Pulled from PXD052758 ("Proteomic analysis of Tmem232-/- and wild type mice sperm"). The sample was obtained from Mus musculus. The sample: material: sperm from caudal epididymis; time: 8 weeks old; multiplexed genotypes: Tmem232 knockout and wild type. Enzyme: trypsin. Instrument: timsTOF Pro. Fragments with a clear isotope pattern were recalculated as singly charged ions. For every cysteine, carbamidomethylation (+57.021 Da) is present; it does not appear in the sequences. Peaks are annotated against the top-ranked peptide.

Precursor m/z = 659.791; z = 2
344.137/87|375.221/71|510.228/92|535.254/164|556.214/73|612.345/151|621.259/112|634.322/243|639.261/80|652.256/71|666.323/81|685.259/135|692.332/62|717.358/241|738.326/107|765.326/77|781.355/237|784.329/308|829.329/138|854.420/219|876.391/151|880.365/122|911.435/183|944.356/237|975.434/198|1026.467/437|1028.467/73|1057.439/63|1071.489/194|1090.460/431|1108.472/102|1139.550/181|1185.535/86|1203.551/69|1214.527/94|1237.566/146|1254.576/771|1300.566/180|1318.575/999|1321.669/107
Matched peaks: y_3+ at 375.221 | y_4+ at 535.254 | b_6-CH4SO+ at 621.259 | y_5+ at 634.322 | b_6+ at 685.259 | y_6-CH4SO+ at 717.358 | y_6+ at 781.355 | b_7+ at 784.329 | y_7-CH4SO+ at 854.420 | y_8-CH4SO+ at 911.435 | b_8+ at 944.356 | y_8+ at 975.434 | y_9-CH4SO+ at 1026.467 | b_9+ at 1057.439 | y_9+ at 1090.460 | b_10-CH4SO+ at 1108.472 | y_10-CH4SO+ at 1139.550 | y_10-H2O+ at 1185.535 | y_10+ at 1203.551 | prec+ at 1318.575
Leading candidate: DIDGHM[Oxidation]VCLDK
ID confidence: 0.99
Intensity explained: 62%; Bond coverage: 8 of 10; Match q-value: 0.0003; Organism: Mus musculus; Measured neutral mass: 1317.567 Da; Order taken from the database: G4-H5, D10-K11